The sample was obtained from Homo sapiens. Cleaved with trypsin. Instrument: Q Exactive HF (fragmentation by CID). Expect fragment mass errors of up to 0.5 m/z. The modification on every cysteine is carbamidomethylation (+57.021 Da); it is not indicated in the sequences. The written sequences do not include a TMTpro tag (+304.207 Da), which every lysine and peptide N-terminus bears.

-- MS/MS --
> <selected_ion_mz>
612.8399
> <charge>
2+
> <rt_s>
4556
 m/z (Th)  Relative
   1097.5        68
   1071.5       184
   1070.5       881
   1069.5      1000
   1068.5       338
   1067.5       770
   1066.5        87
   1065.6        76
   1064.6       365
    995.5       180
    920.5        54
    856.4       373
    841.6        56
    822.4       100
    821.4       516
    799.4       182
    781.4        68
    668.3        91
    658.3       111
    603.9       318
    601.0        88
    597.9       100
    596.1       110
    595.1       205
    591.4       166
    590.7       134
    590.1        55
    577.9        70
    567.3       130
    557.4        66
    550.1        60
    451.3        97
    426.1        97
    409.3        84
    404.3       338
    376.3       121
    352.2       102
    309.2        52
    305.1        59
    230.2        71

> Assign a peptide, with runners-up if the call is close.
VYTMGPPR [very strong, 99%]

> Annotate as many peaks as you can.
352.2 = y_3-17 | 376.3 = a_1 | 404.3 = b_1 | 409.3 = y_4-17 | 426.1 = y_4 | 557.4 = y_5 | 567.3 = b_2 | 603.9 = precursor-18^2 | 658.3 = y_6 | 668.3 = b_3 | 781.4 = b_4-18 | 799.4 = b_4 | 821.4 = y_7 | 822.4 = y_7 M+1 | 856.4 = b_5

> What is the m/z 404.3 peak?
At m/z 404.3 the ion is b_1, which denotes the first residue (V), charge 1+.

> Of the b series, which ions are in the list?
b1, b2, b3, b4 and b5.